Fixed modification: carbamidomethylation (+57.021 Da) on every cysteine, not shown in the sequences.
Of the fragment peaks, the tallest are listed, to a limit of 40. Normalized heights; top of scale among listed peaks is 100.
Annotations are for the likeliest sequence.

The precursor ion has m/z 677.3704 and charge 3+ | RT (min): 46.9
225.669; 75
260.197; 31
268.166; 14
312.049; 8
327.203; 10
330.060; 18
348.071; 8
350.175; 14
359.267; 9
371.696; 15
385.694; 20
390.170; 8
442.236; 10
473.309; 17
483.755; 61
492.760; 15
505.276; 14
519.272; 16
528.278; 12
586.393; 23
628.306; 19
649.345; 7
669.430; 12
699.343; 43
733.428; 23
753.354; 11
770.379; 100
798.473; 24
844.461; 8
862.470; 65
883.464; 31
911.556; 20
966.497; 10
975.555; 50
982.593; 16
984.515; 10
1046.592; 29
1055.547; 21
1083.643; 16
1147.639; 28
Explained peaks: {"260.197": "y2", "359.267": "y3", "473.309": "y4", "586.393": "y5", "733.428": "y6", "862.470": "y7", "975.555": "y8", "1046.592": "y9", "1147.639": "y10", "628.306": "b7", "699.343": "b8", "350.175": "b8^2", "770.379": "b9", "385.694": "b9^2", "883.464": "b10", "442.236": "b10^2", "984.515": "b11", "492.760": "b11^2", "1055.547": "b12", "528.278": "b12^2", "649.345": "b14^2", "669.430": "y6-CH4SO", "798.473": "y7-CH4SO", "844.461": "y7-H2O", "911.556": "y8-CH4SO", "982.593": "y9-CH4SO", "1083.643": "y10-CH4SO", "753.354": "b9-NH3", "966.497": "b11-H2O", "483.755": "b11-H2O^2", "519.272": "b12-H2O^2", "327.203": "internal INV", "390.170": "internal LEM(ox)"}
Peptide: AGNKGAEAALTALEM(ox)INVLK
How sure: secure
PTMs: oxidation on M15
Chemical formula: C87H152N24O29S
Monoisotopic mass: 2029.0878 Da
Error: +0.8 ppm
Matched intensity: 84%
Bonds covered: 12 of 19
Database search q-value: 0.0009
Neutral mass: 2029.089 Da

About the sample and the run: Protein digestion was performed with trypsin. Instrument: Orbitrap Exploris 480 (fragmentation by HCD).